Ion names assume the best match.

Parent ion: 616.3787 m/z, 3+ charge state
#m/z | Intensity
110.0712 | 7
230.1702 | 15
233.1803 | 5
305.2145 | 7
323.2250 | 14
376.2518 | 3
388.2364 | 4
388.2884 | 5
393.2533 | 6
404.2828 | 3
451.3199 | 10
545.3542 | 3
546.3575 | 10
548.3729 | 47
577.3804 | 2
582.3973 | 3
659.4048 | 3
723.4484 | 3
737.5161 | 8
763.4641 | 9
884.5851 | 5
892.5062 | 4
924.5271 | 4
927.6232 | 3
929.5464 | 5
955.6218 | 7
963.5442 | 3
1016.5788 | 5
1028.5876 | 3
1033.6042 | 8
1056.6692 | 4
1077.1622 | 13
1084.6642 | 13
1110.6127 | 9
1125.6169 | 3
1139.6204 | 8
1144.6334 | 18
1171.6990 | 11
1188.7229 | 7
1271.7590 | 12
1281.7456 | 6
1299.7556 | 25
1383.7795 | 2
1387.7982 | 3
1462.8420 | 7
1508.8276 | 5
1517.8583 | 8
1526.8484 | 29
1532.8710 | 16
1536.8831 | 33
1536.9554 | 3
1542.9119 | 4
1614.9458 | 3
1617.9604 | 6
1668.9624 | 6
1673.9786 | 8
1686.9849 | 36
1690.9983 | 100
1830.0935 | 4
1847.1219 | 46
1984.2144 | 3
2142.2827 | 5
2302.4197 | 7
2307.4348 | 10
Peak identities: 451.3199 y1+ +K(tmtpro), 548.3729 y2+ +P, 763.4641 y4+ +SQ, 892.5062 y5+ +E, 963.5442 y6+ +A, 1110.6127 y7+ +F, 737.5161 b1+ +(tmtpro)-K(tmtpro), 884.5851 b2+ +F, 955.6218 b3+ +A, 1084.6642 b4+ +E, 1171.6990 b5+ +S, 1299.7556 b6+ +Q, 659.4048 y3-NH3+, 1281.7456 b6-H2O+, 927.6232 a3+, 1056.6692 a4+, 1271.7590 a6+, 1847.1219 parent+, 305.2145 whole tag
Call: (tmtpro)-K(tmtpro)FAESQPK(tmtpro)
Confidence: confident
PTMs: a TMTpro tag on the N-terminus, a TMTpro tag on K1 and a TMTpro tag on K8; Chemical formula: C66[13C]21H142N14[15N]6O22; Bonds covered: 7 of 7; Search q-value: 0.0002; Observed mass: 1846.114 Da

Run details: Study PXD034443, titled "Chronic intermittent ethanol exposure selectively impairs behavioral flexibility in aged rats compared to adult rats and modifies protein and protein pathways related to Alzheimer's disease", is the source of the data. The sample analysed here came from Rattus norvegicus. Sample conditions: material: hippocampus; time: young adult (8 weeks old at start); tmt mix: ethanol gavage and water gavage rats; fraction: 13. Protein digestion was performed with trypsin. MS/MS acquired on Q Exactive HF.